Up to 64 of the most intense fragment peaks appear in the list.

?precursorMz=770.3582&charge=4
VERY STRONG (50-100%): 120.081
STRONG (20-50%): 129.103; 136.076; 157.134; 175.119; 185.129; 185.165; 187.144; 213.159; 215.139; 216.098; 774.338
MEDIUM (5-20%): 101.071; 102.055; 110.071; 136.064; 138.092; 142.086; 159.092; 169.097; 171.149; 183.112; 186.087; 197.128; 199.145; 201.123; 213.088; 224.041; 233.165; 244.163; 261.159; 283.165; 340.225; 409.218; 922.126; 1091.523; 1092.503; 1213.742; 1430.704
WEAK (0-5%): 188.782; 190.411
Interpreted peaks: 175.119 -> y1, 409.218 -> y3, 774.338 -> y6, 1091.523 -> y9, 215.139 -> b2, 197.128 -> b2-H2O, 187.144 -> a2, 157.134 -> internal AI-CO, 183.112 -> internal LS-H2O, 185.129 -> internal AI, 186.087 -> internal QG, 201.123 -> internal LS, 213.088 -> internal PD, 216.098 -> internal TN, 233.165 -> internal FL-CO, 261.159 -> internal FL, 101.071 -> imm(Q), 102.055 -> imm(E), 110.071 -> imm(H), 120.081 -> imm(F), 136.076 -> imm(Y)
Proposed peptide: TLETETNHEFPDFQGGAIGFLSYDYAR
Est. probability: 60%
Observed mass: 3077.404 Da

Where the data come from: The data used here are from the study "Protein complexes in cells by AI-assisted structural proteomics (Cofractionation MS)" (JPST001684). The sample comes from Bacillus subtilis subsp. subtilis str. 168. Conditions of this sample: strain: 168. Proteins were proteolysed with trypsin. Instrument of acquisition: Q Exactive.